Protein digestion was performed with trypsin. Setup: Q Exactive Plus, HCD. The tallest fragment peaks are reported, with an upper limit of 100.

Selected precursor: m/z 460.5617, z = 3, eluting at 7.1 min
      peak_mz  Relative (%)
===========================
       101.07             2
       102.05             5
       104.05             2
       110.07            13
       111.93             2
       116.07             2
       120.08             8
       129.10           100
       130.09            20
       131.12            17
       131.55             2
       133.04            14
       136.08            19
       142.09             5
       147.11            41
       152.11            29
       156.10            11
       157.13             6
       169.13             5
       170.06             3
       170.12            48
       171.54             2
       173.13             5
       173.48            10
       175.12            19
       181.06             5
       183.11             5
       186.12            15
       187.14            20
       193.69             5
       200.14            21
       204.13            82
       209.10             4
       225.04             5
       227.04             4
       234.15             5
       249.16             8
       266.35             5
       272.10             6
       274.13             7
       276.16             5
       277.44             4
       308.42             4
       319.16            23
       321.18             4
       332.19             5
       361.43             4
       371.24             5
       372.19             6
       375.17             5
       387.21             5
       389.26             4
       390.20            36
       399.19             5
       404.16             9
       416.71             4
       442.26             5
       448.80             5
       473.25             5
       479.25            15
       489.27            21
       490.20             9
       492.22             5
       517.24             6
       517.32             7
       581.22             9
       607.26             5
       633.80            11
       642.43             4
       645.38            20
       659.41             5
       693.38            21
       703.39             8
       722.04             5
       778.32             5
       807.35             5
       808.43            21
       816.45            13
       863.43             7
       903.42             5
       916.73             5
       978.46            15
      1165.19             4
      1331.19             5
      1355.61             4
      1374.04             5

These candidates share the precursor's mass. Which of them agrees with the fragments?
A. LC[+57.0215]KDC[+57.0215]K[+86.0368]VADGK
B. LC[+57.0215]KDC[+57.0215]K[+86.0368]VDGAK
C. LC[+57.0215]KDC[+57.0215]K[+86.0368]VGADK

(A)

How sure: 90%
Ions assigned:
- y1-H2O, 129.10
- y1-NH3, 130.09
- immonium C(cam), 133.04
- y1, 147.11
- y2-H2O, 186.12
- y2, 204.13
- b2, 274.13
- y3, 319.16
- y4-H2O, 372.19
- y4, 390.20
- internal-C[+57.0215]KD, 404.16
- y5, 489.27
- internal-DC[+57.0215]K[+86.0368], 490.20
- b4, 517.24
- y10^2, 633.80
- y6, 703.39
- y7, 863.43
- y8, 978.46